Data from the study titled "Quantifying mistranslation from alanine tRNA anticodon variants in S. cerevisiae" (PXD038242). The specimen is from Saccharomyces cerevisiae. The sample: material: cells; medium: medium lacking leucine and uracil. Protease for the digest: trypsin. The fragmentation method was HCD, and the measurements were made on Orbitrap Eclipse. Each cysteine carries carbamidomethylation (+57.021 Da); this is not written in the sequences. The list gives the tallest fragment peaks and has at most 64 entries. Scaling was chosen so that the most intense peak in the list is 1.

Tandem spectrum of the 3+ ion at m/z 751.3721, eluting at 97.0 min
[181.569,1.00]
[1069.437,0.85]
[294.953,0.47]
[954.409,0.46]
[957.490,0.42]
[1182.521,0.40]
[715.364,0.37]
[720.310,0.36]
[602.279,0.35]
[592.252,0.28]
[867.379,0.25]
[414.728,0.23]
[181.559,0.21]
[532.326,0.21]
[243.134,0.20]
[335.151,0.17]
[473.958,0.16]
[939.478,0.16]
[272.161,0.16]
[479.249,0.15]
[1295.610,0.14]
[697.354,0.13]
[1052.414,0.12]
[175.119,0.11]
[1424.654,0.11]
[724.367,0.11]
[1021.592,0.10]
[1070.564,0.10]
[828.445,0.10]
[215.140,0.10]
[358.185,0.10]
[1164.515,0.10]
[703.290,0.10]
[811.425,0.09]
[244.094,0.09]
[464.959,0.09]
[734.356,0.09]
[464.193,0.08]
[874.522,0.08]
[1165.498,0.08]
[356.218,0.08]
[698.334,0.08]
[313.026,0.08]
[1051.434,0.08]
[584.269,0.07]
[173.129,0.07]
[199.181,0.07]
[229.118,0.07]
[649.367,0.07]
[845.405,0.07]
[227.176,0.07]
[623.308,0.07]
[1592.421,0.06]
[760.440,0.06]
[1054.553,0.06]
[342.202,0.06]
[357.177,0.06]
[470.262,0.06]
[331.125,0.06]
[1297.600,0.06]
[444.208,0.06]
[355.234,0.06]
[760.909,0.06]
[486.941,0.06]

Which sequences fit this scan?
TK[+42.0106]SNEILEIIDSFQQECR - high

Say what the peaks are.
175.119 = y1 | 199.181 = internal IL-CO | 215.140 = internal EI-CO | 227.176 = internal IL | 229.118 = internal ID | 243.134 = internal EI | 244.094 = internal NE | 272.161 = b2 | 331.125 = internal SNE | 335.151 = y2 | 342.202 = internal IID | 356.218 = internal EIL | 357.177 = internal NEI | 358.185 = b6++ | 414.728 = b7++ | 444.208 = internal SNEI | 464.193 = y3 | 470.262 = internal NEIL | 479.249 = b8++ | 584.269 = b5-H2O | 592.252 = y4 | 602.279 = b5 | 697.354 = b6-H2O | 698.334 = b6-NH3 | 703.290 = y5-NH3 | 715.364 = b6 | 720.310 = y5 | 811.425 = b7-NH3 | 828.445 = b7 | 867.379 = y6 | 939.478 = b8-H2O | 954.409 = y7 | 957.490 = b8 | 1051.434 = y8-H2O | 1052.414 = y8-NH3 | 1069.437 = y8 | 1070.564 = b9 | 1164.515 = y9-H2O | 1165.498 = y9-NH3 | 1182.521 = y9 | 1295.610 = y10 | 1424.654 = y11

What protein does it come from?
tRNA-dihydrouridine(47) synthase [NAD(P)(+)] (DUS3, Q06053), residues 208 to 225.